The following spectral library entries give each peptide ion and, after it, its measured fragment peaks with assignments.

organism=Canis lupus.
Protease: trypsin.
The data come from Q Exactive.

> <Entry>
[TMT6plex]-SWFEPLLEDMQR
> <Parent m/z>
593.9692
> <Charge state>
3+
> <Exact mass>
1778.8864
|Peak m/z|abundance|annotation|
|-----|-----|-----|
|101.071|65|Imm-Q|
|102.055|388|Imm-E|
|104.053|73|Imm-M|
|110.071|105||
|112.087|50|Imm-R-NH3|
|115.087|44||
|116.070|46||
|120.081|1000|Imm-F|
|136.076|283||
|155.082|55||
|158.092|69|y1-NH3|
|159.092|63|Imm-W|
|175.119|257|y1|
|183.149|456|internal PL-CO|
|199.108|46|internal EP-CO|
|211.144|211|internal PL|
|215.139|64||
|227.102|96|internal EP|
|229.154|41||
|230.171|402|cleaved tag|
|232.112|153|internal MQ-CO|
|239.095|42||
|244.111|71||
|245.076|42|internal ED|
|260.106|58|internal MQ|
|269.123|42||
|285.010|72||
|286.150|100|y2-NH3|
|289.207|62|a1|
|303.174|71|y2|
|311.682|226||
|317.203|245|b1|
|334.230|88||
|355.070|121||
|358.161|74|internal LED|
|376.276|270||
|391.250|51||
|400.275|47||
|417.193|40|y3-NH3|
|434.218|348|y3|
|473.331|115||
|475.284|117|a2|
|501.255|53|y8^2|
|503.281|370|b2|
|505.318|143||
|521.295|47||
|549.245|230|y4|
|604.384|57||
|612.424|59||
|622.357|171|a3|
|623.352|46||
|650.349|438|b3|
|678.289|375|y5|
|733.380|101||
|751.397|186|a4|
|778.389|43||
|779.393|820|b4|
|791.371|490|y6|
|876.446|58|b5|
|904.457|155|y7|
|961.527|44||
|989.526|102|b6|
|1001.507|211|y8|
|1009.497|52||
Posterior probability: 0.99

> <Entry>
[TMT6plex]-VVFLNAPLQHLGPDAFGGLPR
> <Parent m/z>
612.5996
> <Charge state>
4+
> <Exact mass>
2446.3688
|Peak m/z|abundance|annotation|
|-----|-----|-----|
|101.071|110|Imm-Q|
|102.055|84||
|110.071|408|Imm-H|
|115.086|58||
|120.080|1000|Imm-F|
|133.043|94||
|136.075|292||
|155.081|77|internal GP|
|158.092|85|y1-NH3|
|159.091|117||
|169.133|58||
|175.119|138|y1|
|183.112|56||
|183.149|94|internal PL-CO|
|211.143|102|internal PL|
|213.087|102|internal PD|
|228.133|117|internal LN|
|230.170|570|cleaved tag|
|248.181|130||
|249.097|67||
|251.149|80|internal HL|
|255.145|159|y2-NH3|
|262.150|92||
|272.171|120|y2|
|329.238|172|b1|
|339.200|108|internal PLQ|
|355.070|93||
|356.069|89||
|357.067|152||
|367.229|437||
|376.275|485||
|400.271|105||
|428.307|339|b2|
|442.279|111|y4|
|475.344|93||
|486.302|183||
|499.290|333|y5|
|505.318|90||
|513.307|88||
|514.296|998||
|523.339|76||
|528.330|61||
|546.377|81||
|547.381|130|a3|
|575.375|569|b3|
|585.378|284||
|599.378|110||
|642.375|90||
|646.364|140|y6|
|669.419|60||
|686.421|64||
|687.430|96||
|688.454|304|b4|
|703.299|64||
|717.404|118|y7|
|787.926|93|y15^2|
|795.484|78||
|801.510|81||
|802.506|235|b5|
|873.543|97|b6|
|929.478|124|y9|
|986.504|260|y10|
|1099.583|105|y11|
|1237.626|68||
Posterior probability: 0.99

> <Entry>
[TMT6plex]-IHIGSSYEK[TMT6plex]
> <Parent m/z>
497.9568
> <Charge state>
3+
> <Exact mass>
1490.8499
|Peak m/z|abundance|annotation|
|-----|-----|-----|
|101.071|88||
|102.055|163|Imm-E|
|110.071|805|Imm-H|
|120.081|328||
|133.043|150||
|136.076|449|Imm-Y|
|167.081|56||
|168.077|83||
|173.150|70||
|175.119|114||
|195.076|63||
|212.103|82||
|213.087|198||
|213.636|59||
|223.107|122||
|226.663|287||
|229.119|56||
|230.170|1000|cleaved tag|
|240.134|148||
|240.660|261|b2^2|
|248.180|188||
|252.097|68||
|257.173|58||
|268.129|66||
|269.124|65||
|270.106|64||
|280.129|67||
|283.203|60||
|297.202|53|b3^2|
|305.661|81||
|308.124|64||
|315.259|181|a1|
|325.713|189|b4^2|
|341.181|97||
|343.254|455|b1|
|360.224|164|b5-H2O^2|
|369.230|64|b5^2|
|376.275|755|y1|
|386.259|72||
|393.233|56||
|394.734|108||
|403.740|82|b6-H2O^2|
|452.317|145|a2|
|454.263|54||
|457.277|54||
|465.314|167||
|465.773|113||
|466.267|54||
|480.313|993|b2|
|487.305|78|y2-H2O|
|491.305|57||
|505.318|469|y2|
|511.812|56||
|519.286|154||
|593.396|58|b3|
|604.378|53||
|621.346|56||
|668.380|200|y3|
|755.414|139|y4|
|838.499|60||
|839.484|90||
|840.500|56||
|842.445|93|y5|
|899.467|144|y6|
Posterior probability: 0.99

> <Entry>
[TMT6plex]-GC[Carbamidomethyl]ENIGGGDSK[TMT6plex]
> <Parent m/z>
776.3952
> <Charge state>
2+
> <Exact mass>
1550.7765
|Peak m/z|abundance|annotation|
|-----|-----|-----|
|110.071|62||
|156.123|33||
|173.149|74||
|175.120|55||
|175.157|60||
|186.153|51||
|188.159|90||
|193.097|35||
|229.167|35||
|230.170|1000|cleaved tag|
|248.180|55||
|273.213|75||
|287.192|121|b1|
|301.207|109||
|376.276|162|y1|
|400.277|48||
|419.226|86|a2|
|429.213|24|b2-H2O|
|447.221|86|b2|
|463.308|688|y2|
|502.318|29||
|529.316|27||
|548.270|111|a3|
|576.265|165|b3|
|578.337|35|y3|
|593.283|52||
|635.354|47|y4|
|644.346|82||
|662.317|72|a4|
|690.308|408|b4|
|692.383|98|y5|
|716.408|72||
|730.897|30||
|731.395|49|y6-H2O|
|739.906|31||
|740.405|355||
|749.400|321|y6|
|759.402|35||
|766.402|132||
|766.902|204||
|767.885|194|parent-NH3^2|
|773.383|23||
|803.394|158|b5|
|860.417|88|b6|
|862.490|66|y7|
|917.436|63|b7|
|976.527|89|y8|
|1030.485|26||
|1089.486|313|b9|
|1105.557|44||
|1176.517|38|b10|
|1194.516|69||
|1241.543|26||
|1265.581|35||
|1304.637|25||
|1322.627|107||
|1375.658|37||
|1376.670|58||
|1377.654|83||
|1380.630|24||
|1392.663|41||
|1393.675|93||
|1394.661|273||
|1395.663|384||
Posterior probability: 0.99

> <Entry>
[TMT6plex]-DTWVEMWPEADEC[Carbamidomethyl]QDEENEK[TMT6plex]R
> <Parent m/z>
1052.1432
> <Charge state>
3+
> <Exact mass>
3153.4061
|Peak m/z|abundance|annotation|
|-----|-----|-----|
|102.055|105|Imm-E|
|104.053|175|Imm-M|
|138.055|494||
|159.092|940|Imm-W|
|168.066|176||
|173.149|90||
|175.119|357|y1|
|175.156|109||
|186.076|99||
|188.160|109||
|199.108|99|internal PE-CO|
|204.087|257||
|227.102|176|internal PE|
|229.118|94|internal VE|
|230.170|1000|cleaved tag|
|248.181|179||
|266.692|324|y2^2|
|273.213|103||
|274.091|88||
|298.140|101|internal PEA|
|345.197|405|b1|
|359.213|165||
|376.277|350||
|388.235|135|y4^2|
|390.202|89||
|413.168|158|internal PEAD|
|418.250|128|a2|
|446.245|344|b2|
|452.756|110|y5^2|
|473.330|732||
|517.278|476|y6^2|
|532.379|135|y2|
|604.327|213|a3|
|632.325|539|b3|
|703.398|105|a4|
|718.836|154|y9^2|
|731.393|452|b4|
|783.357|367|y10^2|
|832.450|109||
|860.435|998|b5|
|876.396|149|y12^2|
|876.885|90||
|923.452|106||
|989.437|525|y14^2|
|991.476|761|b6|
|1022.519|96||
|1033.548|172|y6|
|1042.078|133||
|1046.144|97|parent-H2O^3|
|1046.473|225|parent-NH3^3|
|1082.482|164|y15^2|
|1137.552|122||
|1148.006|94|y16^2|
|1148.528|136||
|1149.563|179|a7|
|1177.558|327|b7|
|1212.521|109|y17^2|
|1213.008|90||
|1436.671|86|y9|
|1499.152|102||
|1499.655|206||
|1629.786|107||
|1977.884|125|y14|
|1978.843|114||
Posterior probability: 0.99

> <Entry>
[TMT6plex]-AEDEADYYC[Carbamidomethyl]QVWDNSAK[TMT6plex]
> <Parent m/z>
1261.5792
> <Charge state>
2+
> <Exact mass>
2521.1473
|Peak m/z|abundance|annotation|
|-----|-----|-----|
|136.075|78|Imm-Y|
|138.055|587||
|144.065|36||
|159.091|31|Imm-W|
|168.066|253||
|173.149|44||
|175.119|34||
|175.156|40||
|186.077|121||
|188.160|50||
|204.087|306||
|230.170|1000|cleaved tag|
|248.180|91||
|273.213|59|a1|
|274.093|63||
|289.098|36|internal C[Carbamidomethyl]Q|
|292.105|31||
|301.208|141|b1|
|313.244|38||
|366.140|79||
|376.276|408|y1|
|402.255|42|a2|
|430.248|93|b2|
|447.318|128|y2|
|473.290|47||
|490.318|220||
|530.210|60||
|534.348|84|y3|
|545.277|352|b3|
|561.354|102||
|618.378|297||
|646.327|49|a4|
|648.387|330|y4|
|674.323|125|b4|
|731.467|158||
|745.362|83|b5|
|763.417|130|y5|
|860.381|462|b6|
|860.502|44||
|949.490|196|y6|
|995.461|43||
|1023.447|175|b7|
|1031.516|38|y7-NH3|
|1047.577|34||
|1048.568|70|y7|
|1076.578|48||
|1163.619|35||
|1176.617|35|y8|
|1186.506|91|b8|
|1187.526|50||
|1195.655|63||
|1225.640|58||
|1242.654|129||
|1243.643|165||
|1252.581|77|parent-H2O^2|
|1253.072|173|parent-NH3^2|
|1253.547|107||
|1336.646|72|y9|
|1346.547|51|b9|
|1363.561|31||
|1474.610|97|b10|
|1573.668|90|b11|
|1662.779|95|y11|
|1874.759|61|b13|
Posterior probability: 0.99